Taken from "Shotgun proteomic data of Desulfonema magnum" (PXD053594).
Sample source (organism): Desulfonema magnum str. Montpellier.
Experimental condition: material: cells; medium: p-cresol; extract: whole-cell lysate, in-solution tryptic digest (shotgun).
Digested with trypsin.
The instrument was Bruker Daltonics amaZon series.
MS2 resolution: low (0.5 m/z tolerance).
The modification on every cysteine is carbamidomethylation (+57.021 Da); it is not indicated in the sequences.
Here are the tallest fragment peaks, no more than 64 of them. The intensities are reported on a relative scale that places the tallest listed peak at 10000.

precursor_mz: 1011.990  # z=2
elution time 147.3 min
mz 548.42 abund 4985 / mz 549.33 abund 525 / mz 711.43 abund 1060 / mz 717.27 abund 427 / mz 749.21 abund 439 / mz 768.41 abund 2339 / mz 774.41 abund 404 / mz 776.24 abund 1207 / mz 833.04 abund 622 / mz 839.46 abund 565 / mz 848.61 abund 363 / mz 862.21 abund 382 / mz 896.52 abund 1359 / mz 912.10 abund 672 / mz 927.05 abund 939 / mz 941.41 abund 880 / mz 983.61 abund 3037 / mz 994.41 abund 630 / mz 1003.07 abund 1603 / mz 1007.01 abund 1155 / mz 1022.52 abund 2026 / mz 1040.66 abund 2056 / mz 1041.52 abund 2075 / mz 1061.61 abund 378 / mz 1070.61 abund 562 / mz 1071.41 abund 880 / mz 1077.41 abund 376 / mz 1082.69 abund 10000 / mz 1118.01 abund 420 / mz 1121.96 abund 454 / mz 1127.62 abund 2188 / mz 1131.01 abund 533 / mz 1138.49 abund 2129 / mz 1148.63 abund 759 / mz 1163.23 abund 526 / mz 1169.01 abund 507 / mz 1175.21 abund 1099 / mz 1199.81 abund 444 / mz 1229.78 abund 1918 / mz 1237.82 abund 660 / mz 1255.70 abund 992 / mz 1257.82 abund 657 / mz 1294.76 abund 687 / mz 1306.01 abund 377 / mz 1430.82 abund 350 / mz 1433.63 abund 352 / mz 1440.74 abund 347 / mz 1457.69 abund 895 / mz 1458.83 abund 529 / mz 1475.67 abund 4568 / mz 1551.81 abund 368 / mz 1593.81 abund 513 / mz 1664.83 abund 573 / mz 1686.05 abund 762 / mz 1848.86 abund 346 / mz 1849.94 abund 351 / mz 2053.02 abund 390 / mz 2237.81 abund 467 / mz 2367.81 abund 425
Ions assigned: 548.42: y4 | 549.33: y4 isotope | 711.43: y5 | 768.41: y6 | 776.24: b8-H2O | 833.04: y15 2+ | 839.46: y7 | 896.52: y8 | 927.05: y17 2+ | 941.41: b9 | 983.61: y9 | 1003.07: p-H2O 2+ | 1022.52: b10-H2O | 1040.66: b10 | 1082.69: y10 | 1127.62: b11 | 1229.78: y11 | 1237.82: b13-H2O | 1255.70: b13 | 1294.76: b14-H2O | 1433.63: y13 | 1457.69: b15-H2O | 1458.83: b15-H2O isotope | 1475.67: b15 | 1593.81: y14 | 1664.83: y15 | 1686.05: b17 | 1848.86: b18 | 1849.94: b18 isotope
Sequence: GIGMACGFFVSGAGYPIYR
Confidence: almost certain
Other contenders: none close
Modified residues: only the fixed ones
Molecular formula: C93H135N23O24S2
Calculated monoisotopic mass: 2021.9492 Da
Share of listed intensity explained: 72%
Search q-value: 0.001
Source protein: 4-hydroxybenzoyl-CoA reductase, alpha subunit (hcrA, A0A975BW57)
Location: 431-449
Taxon: Desulfonema magnum
Order not shown by the fragments: G1-I2, G3-M4, G7-F8, P16-I17